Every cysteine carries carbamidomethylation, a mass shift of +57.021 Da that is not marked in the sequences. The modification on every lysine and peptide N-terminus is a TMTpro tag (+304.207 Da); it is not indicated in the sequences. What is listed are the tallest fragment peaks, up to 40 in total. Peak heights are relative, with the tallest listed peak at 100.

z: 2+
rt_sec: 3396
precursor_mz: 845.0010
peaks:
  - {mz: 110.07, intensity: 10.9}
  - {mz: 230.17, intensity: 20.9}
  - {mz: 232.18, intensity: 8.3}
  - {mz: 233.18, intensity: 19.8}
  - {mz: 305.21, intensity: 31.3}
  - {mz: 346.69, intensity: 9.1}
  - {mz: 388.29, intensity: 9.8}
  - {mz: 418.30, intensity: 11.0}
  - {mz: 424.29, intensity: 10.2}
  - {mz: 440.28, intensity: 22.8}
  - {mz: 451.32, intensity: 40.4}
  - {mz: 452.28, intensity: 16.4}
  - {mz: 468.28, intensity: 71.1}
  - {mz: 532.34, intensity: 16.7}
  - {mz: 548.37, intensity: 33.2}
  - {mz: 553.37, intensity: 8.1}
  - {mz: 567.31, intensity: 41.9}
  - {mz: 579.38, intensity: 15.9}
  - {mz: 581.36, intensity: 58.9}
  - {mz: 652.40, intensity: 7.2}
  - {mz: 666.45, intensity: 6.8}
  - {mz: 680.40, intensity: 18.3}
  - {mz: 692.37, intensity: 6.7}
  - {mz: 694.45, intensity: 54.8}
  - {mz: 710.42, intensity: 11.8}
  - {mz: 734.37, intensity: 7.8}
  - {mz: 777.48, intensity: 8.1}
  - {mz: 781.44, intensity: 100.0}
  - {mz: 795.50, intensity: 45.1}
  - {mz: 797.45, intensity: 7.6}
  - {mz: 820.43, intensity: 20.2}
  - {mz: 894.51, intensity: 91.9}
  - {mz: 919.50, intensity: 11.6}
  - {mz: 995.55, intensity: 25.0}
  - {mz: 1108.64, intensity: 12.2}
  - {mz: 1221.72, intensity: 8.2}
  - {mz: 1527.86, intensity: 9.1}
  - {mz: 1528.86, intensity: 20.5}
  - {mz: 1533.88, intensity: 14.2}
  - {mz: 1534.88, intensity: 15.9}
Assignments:
ion	m/z
y1	451.32
y2	579.38
y3	710.42
y4	797.45
y5	894.51
y6	995.55
y7	1108.64
y8	1221.72
b1	468.28
b2	581.36
b3	694.45
b4	795.50
b4-H2O	777.48
a1	440.28
a2	553.37
a3	666.45
whole tag	305.21
Peptide: YLLTPSMQK - 0.99
Modifications: only the fixed ones | Molecular formula: C65[13C]14H131N13[15N]4O20S | Precursor error: +2.7 ppm | Cleavages seen: 8 of 8 | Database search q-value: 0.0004 | Protein match: Proteasome assembly chaperone 2 (PSMG2, Q969U7) | Position in protein: 141-149 | Precursor neutral mass: 1687.987 Da | Order not shown by the fragments: none

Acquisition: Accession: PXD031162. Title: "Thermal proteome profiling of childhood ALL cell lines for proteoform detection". Organism(s): Homo sapiens. Sample conditions: material: cells; health: childhood B cell precursor acute lymphoblastic leukemia; extract: soluble protein after heat treatment; fraction: 55. Enzyme used for proteolysis: trypsin. The peptide ions were fragmented by HCD; the mass spectrometer was Q Exactive HF.